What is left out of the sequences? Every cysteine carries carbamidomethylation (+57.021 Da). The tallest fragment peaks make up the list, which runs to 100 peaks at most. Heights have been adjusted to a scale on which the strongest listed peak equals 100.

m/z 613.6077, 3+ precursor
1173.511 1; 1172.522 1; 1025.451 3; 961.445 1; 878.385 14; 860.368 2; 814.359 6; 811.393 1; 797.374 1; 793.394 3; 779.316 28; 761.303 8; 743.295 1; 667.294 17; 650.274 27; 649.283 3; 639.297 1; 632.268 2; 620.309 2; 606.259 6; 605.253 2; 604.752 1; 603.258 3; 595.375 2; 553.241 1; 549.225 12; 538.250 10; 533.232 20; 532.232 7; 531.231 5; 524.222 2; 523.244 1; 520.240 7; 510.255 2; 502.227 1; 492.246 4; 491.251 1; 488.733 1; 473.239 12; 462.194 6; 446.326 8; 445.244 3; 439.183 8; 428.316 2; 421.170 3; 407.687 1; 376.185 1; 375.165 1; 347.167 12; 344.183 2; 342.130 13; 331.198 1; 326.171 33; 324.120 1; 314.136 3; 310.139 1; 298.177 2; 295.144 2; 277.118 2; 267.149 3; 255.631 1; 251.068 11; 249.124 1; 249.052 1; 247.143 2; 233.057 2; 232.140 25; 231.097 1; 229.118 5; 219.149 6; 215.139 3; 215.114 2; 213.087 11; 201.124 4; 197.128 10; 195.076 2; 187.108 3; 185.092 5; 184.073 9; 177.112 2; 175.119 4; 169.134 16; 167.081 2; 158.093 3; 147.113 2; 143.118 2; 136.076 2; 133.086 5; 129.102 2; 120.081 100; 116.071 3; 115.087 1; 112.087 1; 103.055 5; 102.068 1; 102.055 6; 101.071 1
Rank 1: [Delta:H(2)C(2)]-EGEPVEFFVETSDDGR (confidence 85%)
Mods: an acetaldehyde adduct on the N-terminus | Error: +0.3 ppm | Matched intensity: 75% | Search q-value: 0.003 | From protein: CSD domain-containing protein (D9Q98_000111, A0A9D4TXJ4) | Location: 47-62 | Precursor neutral mass: 1837.801 Da | Residues the ladder does not order: E1-G2
Peak labels:
immonium F 120.08
EPV internal 326.17
y7 779.32
y6 650.27
y2 232.14
b6 667.29
PV-CO internal 169.13
y8 878.39
b3 342.13
y5 549.23
y3 347.17
PVEF internal 473.24
b2 213.09
PV internal 197.13
b5 538.25
y7-H2O 761.30
b4 439.18
b5-H2O 520.24
b7 814.36
immonium E 102.06
y4 462.19
FV-CO internal 219.15
VE internal 229.12
a2 185.09
y1 175.12
VE-CO internal 201.12
b4-H2O 421.17
y1-NH3 158.09
b6-H2O 649.28
y9 1025.45
FF-CO internal 267.15
a3 314.14
a5 510.26
b2-H2O 195.08
y8-H2O 860.37
FV internal 247.14
PVEFF internal 620.31
y6-H2O 632.27
EF internal 277.12
y2-NH3 215.11
FF internal 295.14
a6 639.30
EF-CO internal 249.12
ET internal 231.10
immonium R-NH3 112.09
y10 1172.52
b3-H2O 324.12
VEF internal 376.19

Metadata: Sample species: Chlorella vulgaris. Experimental condition: material: whole cells; treatment: spark discharge; extract: pellet; time: directly processed. The protease used was trypsin. Instrument: Q Exactive; fragmentation: HCD.